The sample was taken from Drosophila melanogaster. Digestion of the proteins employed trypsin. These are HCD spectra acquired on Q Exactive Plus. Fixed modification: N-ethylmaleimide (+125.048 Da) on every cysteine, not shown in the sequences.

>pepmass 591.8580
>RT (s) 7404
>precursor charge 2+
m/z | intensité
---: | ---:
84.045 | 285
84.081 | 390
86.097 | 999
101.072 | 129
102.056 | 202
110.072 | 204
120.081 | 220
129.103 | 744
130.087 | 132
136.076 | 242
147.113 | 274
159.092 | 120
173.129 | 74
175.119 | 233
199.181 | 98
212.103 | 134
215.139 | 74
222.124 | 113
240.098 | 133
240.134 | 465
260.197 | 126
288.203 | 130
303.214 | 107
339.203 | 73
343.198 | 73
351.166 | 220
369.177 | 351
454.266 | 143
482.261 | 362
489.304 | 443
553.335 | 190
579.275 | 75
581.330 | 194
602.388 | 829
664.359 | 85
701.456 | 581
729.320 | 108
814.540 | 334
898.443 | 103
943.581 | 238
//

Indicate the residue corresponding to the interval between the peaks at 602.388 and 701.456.
The distance between the peaks is 99.068, which fits the residue mass of valine (V), 99.068.

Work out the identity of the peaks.
147.113 y1 +K
260.197 y2 +L
489.304 y4 +TQ
602.388 y5 +I
701.456 y6 +V
814.540 y7 +L
943.581 y8 +E
240.134 b2 +[Gln->pyro-Glu]-QK
369.177 b3 +E
482.261 b4 +L
581.330 b5 +V
129.103 y1-18
130.087 y1-17
222.124 b2-18
351.166 b3-18
84.045 a1
454.266 a4
553.335 a5
215.139 int. IT
343.198 int. ITQ
84.081 K-17 immonium
86.097 L/I immonium
101.072 Q immonium
102.056 E immonium

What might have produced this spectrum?
[Gln->pyro-Glu]-QKELVITQLK (very high, 99%)

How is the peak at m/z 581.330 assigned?
Peak m/z 581.330 -> b5: the first 5 residues (QKELV), charge 1+.